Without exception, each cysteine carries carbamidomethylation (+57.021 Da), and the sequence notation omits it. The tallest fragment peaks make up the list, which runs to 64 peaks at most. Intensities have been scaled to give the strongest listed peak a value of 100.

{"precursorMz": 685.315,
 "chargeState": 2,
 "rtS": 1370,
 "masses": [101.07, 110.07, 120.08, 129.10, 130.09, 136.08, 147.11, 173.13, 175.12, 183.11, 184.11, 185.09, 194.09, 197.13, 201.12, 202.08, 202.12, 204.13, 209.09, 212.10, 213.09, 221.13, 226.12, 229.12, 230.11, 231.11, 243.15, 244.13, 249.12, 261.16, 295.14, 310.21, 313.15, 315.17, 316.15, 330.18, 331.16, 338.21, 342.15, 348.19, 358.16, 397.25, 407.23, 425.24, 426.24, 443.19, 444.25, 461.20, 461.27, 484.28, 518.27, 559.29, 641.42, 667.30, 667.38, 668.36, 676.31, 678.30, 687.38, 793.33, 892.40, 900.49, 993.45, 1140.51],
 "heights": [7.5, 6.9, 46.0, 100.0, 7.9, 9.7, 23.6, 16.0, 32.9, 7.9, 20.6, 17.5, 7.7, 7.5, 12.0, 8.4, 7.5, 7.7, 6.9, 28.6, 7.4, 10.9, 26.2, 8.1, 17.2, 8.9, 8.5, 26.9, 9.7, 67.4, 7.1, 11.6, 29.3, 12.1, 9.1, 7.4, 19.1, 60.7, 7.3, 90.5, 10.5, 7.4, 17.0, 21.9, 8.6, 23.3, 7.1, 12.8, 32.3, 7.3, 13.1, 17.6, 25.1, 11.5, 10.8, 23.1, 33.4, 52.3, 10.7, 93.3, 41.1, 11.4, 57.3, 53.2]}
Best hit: QTFTVDCSQAGR
Confidence in the match: 99%
Mods: only the fixed ones
Chemical formula: C55H88N18O21S
Calculated monoisotopic mass: 1368.6092 Da
Bond coverage: 7 of 11
Protein match: Filamin-C (FLNC, Q14315)
Residues: 1463-1474
Taxon: Homo sapiens
Observed mass: 1368.615 Da
Explained peaks: 101.07 a1 | 120.08 imm F | 175.12 y1 | 202.12 a2 | 212.10 b2-H2O | 213.09 b2-NH3 | 230.11 b2 | 316.15 TVD internal | 461.20 b4-NH3 | 518.27 y5 | 559.29 b5-H2O | 676.31 precursor-H2O^2 | 678.30 y6 | 793.33 y7 | 892.40 y8 | 993.45 y9 | 1140.51 y10

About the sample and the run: The biological source of the sample is Homo sapiens. Experimental condition: clinical group: histologically normal; time: adult; material: heart; extract: basic reversed-phase peptide fractionation; method: basic reversed-phase fractionation, LTQ Orbitrap Velos; fraction: 24. Acquired with HCD fragmentation.